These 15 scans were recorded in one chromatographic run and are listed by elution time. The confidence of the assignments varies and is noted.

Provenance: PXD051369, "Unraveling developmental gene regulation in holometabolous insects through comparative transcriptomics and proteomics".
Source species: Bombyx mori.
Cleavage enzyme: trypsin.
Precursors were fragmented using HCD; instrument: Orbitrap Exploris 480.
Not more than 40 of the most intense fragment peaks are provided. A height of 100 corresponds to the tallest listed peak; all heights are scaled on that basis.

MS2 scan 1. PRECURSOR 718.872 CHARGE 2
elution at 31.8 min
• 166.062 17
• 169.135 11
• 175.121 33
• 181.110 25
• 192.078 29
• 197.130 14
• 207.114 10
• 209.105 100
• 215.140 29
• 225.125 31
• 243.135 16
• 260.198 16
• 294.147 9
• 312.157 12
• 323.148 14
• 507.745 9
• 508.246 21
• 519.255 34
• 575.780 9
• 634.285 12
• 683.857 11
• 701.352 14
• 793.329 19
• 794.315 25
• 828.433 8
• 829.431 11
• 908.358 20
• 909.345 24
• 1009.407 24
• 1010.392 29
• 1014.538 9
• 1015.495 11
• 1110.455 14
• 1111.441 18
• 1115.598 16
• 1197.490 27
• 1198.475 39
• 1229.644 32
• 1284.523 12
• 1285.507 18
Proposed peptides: {"AHNTK(cam)YNQYLK": "medium, 70%"}
Explained peaks: y2 at 260.198, y6 at 828.433, b2 at 209.105, b3 at 323.148, b8++ at 507.745, a2 at 181.110

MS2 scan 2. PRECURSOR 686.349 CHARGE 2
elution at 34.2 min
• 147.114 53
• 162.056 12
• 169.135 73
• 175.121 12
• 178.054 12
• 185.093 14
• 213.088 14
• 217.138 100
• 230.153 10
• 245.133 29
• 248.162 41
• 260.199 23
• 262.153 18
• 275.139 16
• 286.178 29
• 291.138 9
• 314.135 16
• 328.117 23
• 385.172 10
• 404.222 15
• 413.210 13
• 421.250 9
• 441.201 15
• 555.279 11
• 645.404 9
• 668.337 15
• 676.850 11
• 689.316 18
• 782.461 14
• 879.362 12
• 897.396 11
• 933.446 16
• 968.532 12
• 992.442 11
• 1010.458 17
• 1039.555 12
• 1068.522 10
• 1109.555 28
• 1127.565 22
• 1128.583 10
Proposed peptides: {"ETTAADHGNIITK isolated at M+1": "fairly high, 90%"}
Explained peaks: y1 at 147.114, y2 at 248.162, y6 at 645.404, y7 at 782.461, y9 at 968.532, y10 at 1039.555, b10 at 1010.458, y2-H2O at 230.153, b2-H2O at 213.088, b3-H2O at 314.135, b4-H2O at 385.172, b9-H2O at 879.362, b10-H2O at 992.442, precursor-H2O++ at 676.850

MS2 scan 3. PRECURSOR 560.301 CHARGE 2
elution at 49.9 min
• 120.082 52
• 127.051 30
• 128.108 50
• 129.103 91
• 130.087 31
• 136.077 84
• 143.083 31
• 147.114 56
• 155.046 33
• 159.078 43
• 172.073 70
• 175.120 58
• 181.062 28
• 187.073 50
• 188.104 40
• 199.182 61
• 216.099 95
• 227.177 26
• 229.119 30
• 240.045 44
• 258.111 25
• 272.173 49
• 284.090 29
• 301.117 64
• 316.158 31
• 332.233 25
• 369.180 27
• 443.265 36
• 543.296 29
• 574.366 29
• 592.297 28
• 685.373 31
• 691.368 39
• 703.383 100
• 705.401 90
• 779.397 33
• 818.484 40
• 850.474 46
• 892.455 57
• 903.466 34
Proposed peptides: {"IDSIVATN(deam)ASK": "medium, 65%"}
Explained peaks: y1 at 147.114, y6 at 592.297, y7 at 691.368, b2 at 229.119, y1-H2O at 129.103, y1-NH3 at 130.087

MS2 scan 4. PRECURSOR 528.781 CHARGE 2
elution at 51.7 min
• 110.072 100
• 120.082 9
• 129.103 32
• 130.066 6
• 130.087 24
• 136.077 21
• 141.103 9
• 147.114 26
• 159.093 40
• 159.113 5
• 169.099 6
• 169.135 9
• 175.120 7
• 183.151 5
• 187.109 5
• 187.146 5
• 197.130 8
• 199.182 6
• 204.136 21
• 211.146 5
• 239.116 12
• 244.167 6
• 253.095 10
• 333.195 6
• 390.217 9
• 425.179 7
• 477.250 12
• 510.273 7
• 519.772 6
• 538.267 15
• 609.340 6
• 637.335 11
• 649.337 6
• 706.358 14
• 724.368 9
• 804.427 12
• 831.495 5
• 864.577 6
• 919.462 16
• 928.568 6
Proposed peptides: {"HTE(cam)LVSWK": "medium, 65%", "H(cam)TELVSWK": "very low, 5%"}
Same sequence; the site is what is uncertain.
Explained peaks, taking the likeliest candidate: y1 at 147.114, y2 at 333.195, b2 at 239.116, b3 at 425.179, b4 at 538.267, b5 at 637.335, b6 at 724.368, y1-H2O at 129.103, y1-NH3 at 130.087, b6-H2O at 706.358, a4 at 510.273, a5 at 609.340, precursor-H2O++ at 519.772, int(VS-CO) at 159.113, int(VS-H2O) at 169.099, int(VS) at 187.109, imm(H) at 110.072, imm(W) at 159.093

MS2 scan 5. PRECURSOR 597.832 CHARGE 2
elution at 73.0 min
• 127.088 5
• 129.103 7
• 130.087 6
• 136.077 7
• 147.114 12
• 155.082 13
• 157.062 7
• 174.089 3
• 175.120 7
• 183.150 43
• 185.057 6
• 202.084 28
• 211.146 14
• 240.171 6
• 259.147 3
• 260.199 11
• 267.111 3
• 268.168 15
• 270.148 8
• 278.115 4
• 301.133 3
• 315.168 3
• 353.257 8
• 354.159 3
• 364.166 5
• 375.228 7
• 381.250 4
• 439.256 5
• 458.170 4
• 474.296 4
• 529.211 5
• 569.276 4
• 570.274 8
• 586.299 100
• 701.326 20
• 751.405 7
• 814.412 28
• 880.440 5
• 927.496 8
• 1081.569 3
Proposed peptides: {"LGPLLDPANER": "medium, 75%"}
Explained peaks: y1 at 175.120, y5 at 586.299, y6 at 701.326, y7 at 814.412, y8 at 927.496, y10 at 1081.569, b3 at 268.168, b4 at 381.250, y5-NH3 at 569.276, a3 at 240.171, a4 at 353.257, int(GP-CO) at 127.088, int(GP) at 155.082, int(PL-CO) at 183.150, int(PL) at 211.146, int(PLLD) at 439.256

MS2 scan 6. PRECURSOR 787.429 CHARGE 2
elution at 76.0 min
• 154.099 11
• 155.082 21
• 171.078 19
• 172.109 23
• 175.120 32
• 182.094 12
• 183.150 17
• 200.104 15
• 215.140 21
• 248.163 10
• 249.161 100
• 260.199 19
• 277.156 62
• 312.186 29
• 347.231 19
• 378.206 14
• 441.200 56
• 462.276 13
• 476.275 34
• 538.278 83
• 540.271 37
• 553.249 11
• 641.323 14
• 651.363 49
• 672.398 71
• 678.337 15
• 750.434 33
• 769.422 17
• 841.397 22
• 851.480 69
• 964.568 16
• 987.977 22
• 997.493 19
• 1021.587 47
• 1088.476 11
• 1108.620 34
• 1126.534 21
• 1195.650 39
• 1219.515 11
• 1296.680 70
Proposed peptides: {"YLTSSGLTVLPEHR isolated at M+1": "high, 99%"}
Explained peaks: y1 at 175.120, y4 at 538.278, y5 at 651.363, y6 at 750.434, y7 at 851.480, y8 at 964.568, y9 at 1021.587, y10 at 1108.620, y11 at 1195.650, b2 at 277.156, b3 at 378.206, a2 at 249.161, int(LT) at 215.140

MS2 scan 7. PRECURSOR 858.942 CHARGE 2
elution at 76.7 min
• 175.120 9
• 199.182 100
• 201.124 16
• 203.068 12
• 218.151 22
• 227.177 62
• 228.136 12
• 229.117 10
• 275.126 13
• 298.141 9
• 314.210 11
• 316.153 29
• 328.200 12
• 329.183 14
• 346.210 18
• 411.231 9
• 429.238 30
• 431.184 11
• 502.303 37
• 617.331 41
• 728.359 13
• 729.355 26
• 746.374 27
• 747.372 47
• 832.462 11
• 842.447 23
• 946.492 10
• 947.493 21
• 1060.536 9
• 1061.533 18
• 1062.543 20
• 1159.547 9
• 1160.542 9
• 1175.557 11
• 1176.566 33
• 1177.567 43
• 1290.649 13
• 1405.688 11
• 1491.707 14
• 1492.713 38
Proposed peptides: {"LLSDIDNSIEN(deam)GVQAK": "high, 99%"}
Explained peaks: y2 at 218.151, y3 at 346.210, y5 at 502.303, y6 at 617.331, y7 at 746.374, y9 at 946.492, y10 at 1060.536, y11 at 1175.557, b2 at 227.177, b3 at 314.210, b4 at 429.238, y2-NH3 at 201.124, y3-H2O at 328.200, y3-NH3 at 329.183, y7-H2O at 728.359, b4-H2O at 411.231, a2 at 199.182, int(SD) at 203.068, int(VQ) at 228.136, int(LSD-H2O) at 298.141, int(LSD) at 316.153, int(SDID) at 431.184

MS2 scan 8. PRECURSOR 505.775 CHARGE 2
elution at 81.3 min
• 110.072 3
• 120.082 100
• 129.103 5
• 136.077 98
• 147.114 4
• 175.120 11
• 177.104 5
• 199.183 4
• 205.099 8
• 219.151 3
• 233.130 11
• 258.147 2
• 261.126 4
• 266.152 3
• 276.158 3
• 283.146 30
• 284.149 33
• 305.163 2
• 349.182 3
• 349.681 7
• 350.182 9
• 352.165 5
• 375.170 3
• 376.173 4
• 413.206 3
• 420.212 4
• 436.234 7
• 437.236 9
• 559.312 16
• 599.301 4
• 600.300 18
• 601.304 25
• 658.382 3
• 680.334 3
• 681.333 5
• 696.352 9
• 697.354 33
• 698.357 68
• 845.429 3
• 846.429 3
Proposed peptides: {"FGFVPSVEK isolated at M+1": "medium, 80%"}
Explained peaks: y1 at 147.114, y2 at 276.158, y5 at 559.312, y6 at 658.382, b2 at 205.099, b3 at 352.165, y1-H2O at 129.103, y2-H2O at 258.147, b8-H2O at 845.429, a2 at 177.104, int(PSVE) at 413.206, imm(F) at 120.082, b8-H2O 13C at 846.429

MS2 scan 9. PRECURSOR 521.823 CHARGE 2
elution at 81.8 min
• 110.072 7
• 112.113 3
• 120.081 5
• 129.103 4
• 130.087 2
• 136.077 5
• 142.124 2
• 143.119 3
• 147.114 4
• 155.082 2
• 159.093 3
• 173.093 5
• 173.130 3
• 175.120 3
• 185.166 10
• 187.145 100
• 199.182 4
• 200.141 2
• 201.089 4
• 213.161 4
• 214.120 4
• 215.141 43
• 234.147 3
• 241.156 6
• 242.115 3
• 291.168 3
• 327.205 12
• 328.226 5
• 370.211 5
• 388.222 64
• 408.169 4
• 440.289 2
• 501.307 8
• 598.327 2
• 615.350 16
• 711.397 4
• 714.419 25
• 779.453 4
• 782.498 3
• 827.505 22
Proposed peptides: {"TLIVNLPGSK isolated at M+1": "high, 99%"}
Explained peaks: y1 at 147.114, y2 at 234.147, y3 at 291.168, y4 at 388.222, y5 at 501.307, y6 at 615.350, y7 at 714.419, y8 at 827.505, b2 at 215.141, b3 at 328.226, y1-H2O at 129.103, y1-NH3 at 130.087, y4-H2O at 370.211, y6-NH3 at 598.327, a2 at 187.145, int(PG) at 155.082, int(IV-CO) at 185.166, int(IV) at 213.161, int(VN) at 214.120, int(PGS) at 242.115, int(IVN) at 327.205, int(LIVN) at 440.289

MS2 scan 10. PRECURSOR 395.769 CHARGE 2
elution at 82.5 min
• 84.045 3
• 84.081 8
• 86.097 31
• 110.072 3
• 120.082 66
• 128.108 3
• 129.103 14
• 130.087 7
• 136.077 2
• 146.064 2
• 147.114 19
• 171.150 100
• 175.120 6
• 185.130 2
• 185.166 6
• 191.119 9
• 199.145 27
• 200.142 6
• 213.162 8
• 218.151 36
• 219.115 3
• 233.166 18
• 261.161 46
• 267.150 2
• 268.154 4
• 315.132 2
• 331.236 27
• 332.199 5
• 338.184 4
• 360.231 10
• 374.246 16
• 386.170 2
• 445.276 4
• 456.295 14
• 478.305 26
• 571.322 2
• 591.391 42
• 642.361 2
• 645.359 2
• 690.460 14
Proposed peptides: {"VVIFLAK isolated at M+1": "high, 99%"}
Explained peaks: y1 at 147.114, y2 at 218.151, y3 at 331.236, y4 at 478.305, y5 at 591.391, y6 at 690.460, b2 at 199.145, y1-H2O at 129.103, y1-NH3 at 130.087, y2-H2O at 200.142, a2 at 171.150, int(LA) at 185.130, int(VI-CO) at 185.166, int(VI) at 213.162, int(IF-CO) at 233.166, int(IF) at 261.161, int(FLA) at 332.199, int(VIF) at 360.231, int(IFL) at 374.246, imm(K-NH3) at 84.081, imm(L/I) at 86.097, imm(F) at 120.082

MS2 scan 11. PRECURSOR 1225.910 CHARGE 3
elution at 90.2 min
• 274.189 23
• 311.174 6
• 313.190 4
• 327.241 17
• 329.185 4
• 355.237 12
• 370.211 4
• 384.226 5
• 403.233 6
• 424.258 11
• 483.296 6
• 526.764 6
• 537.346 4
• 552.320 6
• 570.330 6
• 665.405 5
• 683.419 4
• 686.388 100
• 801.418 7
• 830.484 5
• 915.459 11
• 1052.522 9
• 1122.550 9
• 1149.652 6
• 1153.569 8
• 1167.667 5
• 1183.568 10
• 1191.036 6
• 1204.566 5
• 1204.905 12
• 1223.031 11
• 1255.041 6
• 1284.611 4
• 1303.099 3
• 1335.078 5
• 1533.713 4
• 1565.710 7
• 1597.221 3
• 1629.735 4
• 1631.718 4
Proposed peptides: {"VAAIQSIFISHPTGEM(diox)MQAM(ox)AEMTHNDPSVEVR": "very low, 30%", "VAAIQSIFISHPTGEM(diox)M(ox)QAMAEMTHNDPSVEVR": "very low, 5%"}
Same sequence; the site is what is uncertain.
Explained peaks, taking the likeliest candidate: y2 at 274.189, y3 at 403.233, y6 at 686.388, y7 at 801.418, y8 at 915.459, y9 at 1052.522, y9++ at 526.764, y10 at 1153.569, y11 at 1284.611, y14 at 1631.718, y22++ at 1255.041, y28++ at 1597.221, b4 at 355.237, b5 at 483.296, b6 at 570.330, b7 at 683.419, b8 at 830.484, b11 at 1167.667, y22-CH4SO++ at 1223.031, b6-H2O at 552.320, b7-H2O at 665.405, b11-H2O at 1149.652, a4 at 327.241, int(IQS-H2O) at 311.174, int(AIQ) at 313.190, int(IQS) at 329.185, int(AAIQ) at 384.226

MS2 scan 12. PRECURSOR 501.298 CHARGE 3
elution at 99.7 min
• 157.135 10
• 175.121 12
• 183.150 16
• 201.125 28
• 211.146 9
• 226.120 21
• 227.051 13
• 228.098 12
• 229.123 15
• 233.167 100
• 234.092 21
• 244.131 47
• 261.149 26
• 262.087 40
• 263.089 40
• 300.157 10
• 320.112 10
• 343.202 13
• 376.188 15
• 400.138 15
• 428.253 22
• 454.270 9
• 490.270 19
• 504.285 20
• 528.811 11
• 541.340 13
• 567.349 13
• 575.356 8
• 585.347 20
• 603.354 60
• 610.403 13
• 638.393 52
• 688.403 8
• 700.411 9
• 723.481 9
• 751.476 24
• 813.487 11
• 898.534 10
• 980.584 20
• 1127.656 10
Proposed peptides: {"LFDKVPIKDLALE isolated at M+1": "high, 99%"}
Explained peaks: y2 at 261.149, y6 at 688.403, y8 at 898.534, b3 at 376.188, b4 at 504.285, b5 at 603.354, b6 at 700.411, b7 at 813.487, b9++ at 528.811, b10++ at 585.347, y9-NH3 at 980.584, b4-NH3++ at 244.131, a2 at 233.167, a5 at 575.356, int(PI-CO) at 183.150, int(PI) at 211.146, int(DLA) at 300.157, int(DKV) at 343.202, int(KDLA) at 428.253, int(PIKD) at 454.270, int(FDKV) at 490.270, int(PIKDL) at 567.349, int(PIKDLA) at 638.393

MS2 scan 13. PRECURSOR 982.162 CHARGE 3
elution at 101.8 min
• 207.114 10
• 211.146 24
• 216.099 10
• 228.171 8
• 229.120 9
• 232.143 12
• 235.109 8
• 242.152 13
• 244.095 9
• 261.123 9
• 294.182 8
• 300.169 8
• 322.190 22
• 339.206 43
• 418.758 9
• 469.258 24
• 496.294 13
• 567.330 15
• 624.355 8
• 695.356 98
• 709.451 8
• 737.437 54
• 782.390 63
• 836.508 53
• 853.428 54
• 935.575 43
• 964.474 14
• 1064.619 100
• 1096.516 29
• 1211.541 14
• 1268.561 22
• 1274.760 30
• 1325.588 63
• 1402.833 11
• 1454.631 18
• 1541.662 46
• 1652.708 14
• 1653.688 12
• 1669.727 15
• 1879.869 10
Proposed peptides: {"KGNPVAGIVVEPIQSEGGDNEASPEFFR isolated at M+1": "high, 99%"}
Explained peaks: y2 at 322.190, y3 at 469.258, y5 at 695.356, y6 at 782.390, y7 at 853.428, y9 at 1096.516, y10 at 1211.541, y11 at 1268.561, y12 at 1325.588, y13 at 1454.631, y14 at 1541.662, y15 at 1669.727, y17 at 1879.869, b3 at 300.169, b5 at 496.294, b6 at 567.330, b7 at 624.355, b8 at 737.437, b9 at 836.508, b9++ at 418.758, b10 at 935.575, b11 at 1064.619, b13 at 1274.760, y15-NH3 at 1652.708, int(PI) at 211.146, int(QS) at 216.099, int(VE) at 229.120, int(IQ) at 242.152, int(NE) at 244.095, int(PIQ) at 339.206

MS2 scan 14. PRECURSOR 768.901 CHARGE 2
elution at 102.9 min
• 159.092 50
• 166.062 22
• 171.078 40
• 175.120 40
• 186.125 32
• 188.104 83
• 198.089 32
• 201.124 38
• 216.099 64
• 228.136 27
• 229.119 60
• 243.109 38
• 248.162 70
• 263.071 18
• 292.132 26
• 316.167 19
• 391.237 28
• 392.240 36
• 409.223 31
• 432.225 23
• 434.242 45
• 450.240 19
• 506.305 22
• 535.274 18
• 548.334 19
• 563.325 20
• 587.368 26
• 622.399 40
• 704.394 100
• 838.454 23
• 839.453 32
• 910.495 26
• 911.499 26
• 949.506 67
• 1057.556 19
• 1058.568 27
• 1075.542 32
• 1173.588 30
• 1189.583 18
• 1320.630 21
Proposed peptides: {"VEINMPAFVTEASK isolated at M+1": "low, 55%", "PLHQYNNHTTRR": "very low, 5%"}
The fragments do not clearly separate these candidates.
Explained peaks, taking the likeliest candidate: y5 at 535.274, y9 at 949.506, b2 at 229.119, a2 at 201.124

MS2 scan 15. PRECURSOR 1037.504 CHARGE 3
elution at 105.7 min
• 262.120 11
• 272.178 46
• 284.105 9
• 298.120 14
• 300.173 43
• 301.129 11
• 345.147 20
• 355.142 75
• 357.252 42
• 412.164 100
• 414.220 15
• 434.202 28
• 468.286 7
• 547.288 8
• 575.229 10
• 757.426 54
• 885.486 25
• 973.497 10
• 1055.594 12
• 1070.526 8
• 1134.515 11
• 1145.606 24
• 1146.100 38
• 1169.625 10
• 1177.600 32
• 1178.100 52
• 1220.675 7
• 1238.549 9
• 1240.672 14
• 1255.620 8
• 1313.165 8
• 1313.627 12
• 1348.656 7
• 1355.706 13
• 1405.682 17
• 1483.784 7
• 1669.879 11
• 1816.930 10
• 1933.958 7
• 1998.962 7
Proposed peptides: {"IWNADSNSYLEFGEKDANGIQPLIGSDR isolated at M+1": "fairly high, 95%"}
Explained peaks: y4 at 434.202, y5 at 547.288, y7 at 757.426, y8 at 885.486, y10 at 1055.594, y11 at 1169.625, y12 at 1240.672, y13 at 1355.706, y14 at 1483.784, y16 at 1669.879, y17 at 1816.930, y18++ at 973.497, y23++ at 1255.620, y25++ at 1348.656, y26++ at 1405.682, b2 at 300.173, b3 at 414.220, a2 at 272.178, int(PLIGS) at 468.286